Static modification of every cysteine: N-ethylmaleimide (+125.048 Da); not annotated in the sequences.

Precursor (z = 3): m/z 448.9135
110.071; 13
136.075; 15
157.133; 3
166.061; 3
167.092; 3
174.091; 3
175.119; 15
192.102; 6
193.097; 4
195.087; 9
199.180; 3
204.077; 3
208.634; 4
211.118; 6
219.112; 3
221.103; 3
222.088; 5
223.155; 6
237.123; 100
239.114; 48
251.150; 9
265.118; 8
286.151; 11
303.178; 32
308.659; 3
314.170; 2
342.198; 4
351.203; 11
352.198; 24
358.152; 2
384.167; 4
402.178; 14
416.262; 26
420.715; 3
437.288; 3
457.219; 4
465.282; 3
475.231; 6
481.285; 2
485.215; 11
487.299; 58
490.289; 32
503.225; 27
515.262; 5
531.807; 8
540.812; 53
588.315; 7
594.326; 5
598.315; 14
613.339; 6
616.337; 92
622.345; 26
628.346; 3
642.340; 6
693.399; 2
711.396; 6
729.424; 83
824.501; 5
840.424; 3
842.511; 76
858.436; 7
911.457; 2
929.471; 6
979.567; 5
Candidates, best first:
  TYTHIIEAIQR: 0.99
Elemental formula: C60H97N17O18
Matched intensity: 88%
Bond coverage: 10 of 10
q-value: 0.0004
Peak assignments: y1 (175.119), y2 (303.178), y3 (416.262), y3++ (208.634), y4 (487.299), y5 (616.337), y6 (729.424), y7 (842.511), y8 (979.567), y8++ (490.289), y9++ (540.812), y10++ (622.345), b2 (265.118), b4 (503.225), b5++ (308.659), b7 (858.436), b8 (929.471), y2-NH3 (286.151), y7-H2O (824.501), y8-H2O++ (481.285), y9-H2O++ (531.807), y10-H2O++ (613.339), b4-H2O (485.215), b7-H2O (840.424), b7-H2O++ (420.715), b8-H2O (911.457), a2 (237.123), a4 (475.231), internal TH-CO (211.118), internal TH-H2O (221.103), internal HI-CO (223.155), internal TH (239.114), internal HI (251.150), internal IEA (314.170), internal THI (352.198), internal YTH-H2O (384.167), internal YTH (402.178), internal THII (465.282), internal YTHI (515.262), Imm-H (110.071), Imm-Y (136.075)

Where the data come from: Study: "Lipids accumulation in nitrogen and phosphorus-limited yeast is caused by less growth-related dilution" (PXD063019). The study's record names Yarrowia lipolytica and Rhodotorula toruloides. Recorded for this sample: strain: IFO0880; material: cells; method: label-free data-dependent acquisition, Orbitrap Fusion Lumos. Proteolysis was carried out with trypsin. Precursor fragmentation: HCD.